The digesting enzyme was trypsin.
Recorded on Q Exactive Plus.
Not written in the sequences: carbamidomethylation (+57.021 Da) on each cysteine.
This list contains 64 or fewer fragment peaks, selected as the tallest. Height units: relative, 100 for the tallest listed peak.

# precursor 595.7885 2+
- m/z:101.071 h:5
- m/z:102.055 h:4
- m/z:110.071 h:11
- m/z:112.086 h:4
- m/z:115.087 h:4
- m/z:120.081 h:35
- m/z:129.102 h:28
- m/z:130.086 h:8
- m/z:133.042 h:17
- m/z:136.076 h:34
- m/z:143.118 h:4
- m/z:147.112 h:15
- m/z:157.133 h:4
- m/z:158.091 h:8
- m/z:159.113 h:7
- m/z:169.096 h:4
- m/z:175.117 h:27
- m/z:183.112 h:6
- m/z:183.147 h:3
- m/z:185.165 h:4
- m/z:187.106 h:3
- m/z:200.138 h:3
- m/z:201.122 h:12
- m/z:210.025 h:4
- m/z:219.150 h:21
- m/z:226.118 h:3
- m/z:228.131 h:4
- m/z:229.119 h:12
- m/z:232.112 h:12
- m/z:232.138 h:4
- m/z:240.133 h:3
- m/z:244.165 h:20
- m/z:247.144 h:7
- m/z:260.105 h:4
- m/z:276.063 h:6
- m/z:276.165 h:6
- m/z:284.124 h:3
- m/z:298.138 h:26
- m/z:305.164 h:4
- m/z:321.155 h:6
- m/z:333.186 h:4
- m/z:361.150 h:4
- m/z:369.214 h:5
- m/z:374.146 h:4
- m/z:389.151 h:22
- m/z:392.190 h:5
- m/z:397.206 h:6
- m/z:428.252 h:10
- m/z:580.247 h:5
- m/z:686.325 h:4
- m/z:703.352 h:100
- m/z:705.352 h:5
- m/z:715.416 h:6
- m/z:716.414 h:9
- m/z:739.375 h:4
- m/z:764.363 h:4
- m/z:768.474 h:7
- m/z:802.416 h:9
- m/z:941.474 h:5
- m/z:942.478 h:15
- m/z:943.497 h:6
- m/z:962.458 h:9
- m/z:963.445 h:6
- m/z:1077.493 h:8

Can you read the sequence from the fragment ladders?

Converting the precursor at m/z 595.7885 (2+) to neutral mass gives 1189.562 Da.

y ladder from the C-terminus, baseline water + proton = 19.018:
y1 175.117: +156.099 = R
y2 276.165: +101.048 = T
y3 333.186: +57.021 = G
y 703.352: +370.166 = unidentified residues
y 802.416: +99.064 = V
y 962.458: +160.042 = C(+57.02)
y 1077.493: +115.035 = D
From: last y ion; to: whole peptide (MH+); difference: 113.08 = L/I

b ions read from the N-terminal end; the starting point is a proton (1.007):
b2 229.119: +228.112 = maybe D + L/I, or E + V, or M + P; order not shown
b3 389.151: +160.032 = C(+57.02)

What the steps support is LDCV{370.166}GTR; they leave the rest open. Each L may be isoleucine.

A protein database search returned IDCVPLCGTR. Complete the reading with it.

PLC[Carbamidomethyl] accounts for the 370.166 gap (calc. 370.167).
Calculated mass 1189.558 Da; observed 1189.562 Da.

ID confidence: near certain, 99%
Explained peaks: 175.12: y_1, 276.17: y_2, 333.19: y_3, 703.35: y_6, 802.42: y_7, 962.46: y_8, 1077.49: y_9, 229.12: b_2, 389.15: b_3, 158.09: y_1-NH3, 686.33: y_6-NH3, 201.12: a_2, 361.15: a_3, 112.09: imm(R-NH3), 133.04: imm(C(cam))